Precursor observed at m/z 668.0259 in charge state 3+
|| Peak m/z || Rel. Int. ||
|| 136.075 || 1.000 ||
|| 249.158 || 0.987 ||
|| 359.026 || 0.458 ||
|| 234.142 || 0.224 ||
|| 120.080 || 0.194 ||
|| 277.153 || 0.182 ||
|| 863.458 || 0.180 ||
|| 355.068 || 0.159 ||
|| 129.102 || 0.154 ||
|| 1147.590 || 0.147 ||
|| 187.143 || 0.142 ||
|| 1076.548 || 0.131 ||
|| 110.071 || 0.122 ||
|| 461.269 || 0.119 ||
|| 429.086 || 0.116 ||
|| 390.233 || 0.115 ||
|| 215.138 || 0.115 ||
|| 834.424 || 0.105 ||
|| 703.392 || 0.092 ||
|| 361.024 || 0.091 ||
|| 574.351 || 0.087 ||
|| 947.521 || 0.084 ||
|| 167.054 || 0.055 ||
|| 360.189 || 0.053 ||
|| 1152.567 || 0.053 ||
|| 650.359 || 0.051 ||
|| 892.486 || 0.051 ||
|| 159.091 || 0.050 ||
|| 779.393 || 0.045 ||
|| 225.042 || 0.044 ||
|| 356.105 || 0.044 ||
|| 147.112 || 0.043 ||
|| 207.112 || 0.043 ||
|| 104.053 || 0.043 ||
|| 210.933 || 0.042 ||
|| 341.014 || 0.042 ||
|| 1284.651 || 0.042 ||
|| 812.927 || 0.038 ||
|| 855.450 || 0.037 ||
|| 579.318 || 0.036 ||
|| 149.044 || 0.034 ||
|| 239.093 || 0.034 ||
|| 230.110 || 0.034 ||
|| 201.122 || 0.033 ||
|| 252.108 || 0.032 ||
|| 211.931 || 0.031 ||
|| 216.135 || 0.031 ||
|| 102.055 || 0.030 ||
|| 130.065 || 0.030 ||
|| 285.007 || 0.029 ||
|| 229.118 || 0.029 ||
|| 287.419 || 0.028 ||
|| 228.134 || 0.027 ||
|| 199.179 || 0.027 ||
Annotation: 147.112 is y1, 234.142 is y2, 390.233 is y4, 461.269 is y5, 574.351 is y6, 703.392 is y7, 834.424 is y8, 947.521 is y9, 1076.548 is y10, 1147.590 is y11, 1284.651 is y12, 812.927 is y15^2, 863.458 is y16^2, 277.153 is b2, 855.450 is b7, 129.102 is y1-18, 216.135 is y2-18, 360.189 is b3-18, 249.158 is a2, 187.143 is int(IT-28), 215.138 is int(IT), 228.134 is int(LN), 252.108 is int(NH), 102.055 is imm. E, 104.053 is imm. M, 110.071 is imm. H, 136.075 is imm. Y
Leading candidate: YITILNHAELMELAGVSK
Reliability: 99%
Elemental formula: C90H148N22O27S | Theoretical neutral mass: 2001.0605 Da | Error: -2.3 ppm | Cleavages seen: 13 of 17 | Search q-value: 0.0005 | Taxon: Vibrio cholerae

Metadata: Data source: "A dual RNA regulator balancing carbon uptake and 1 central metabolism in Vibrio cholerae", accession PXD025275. Taxon: Vibrio cholerae O1 biovar El Tor str. N16961. Experimental condition: material: cell lysate immunoprecipitate; genotype: wild type with SPA-tagged vcdP over-expression plasmid; treatment: anti-FLAG pull-down; medium: LB; time: mid-log phase. Proteolysis: trypsin. Acquisition: HCD on Q Exactive Plus.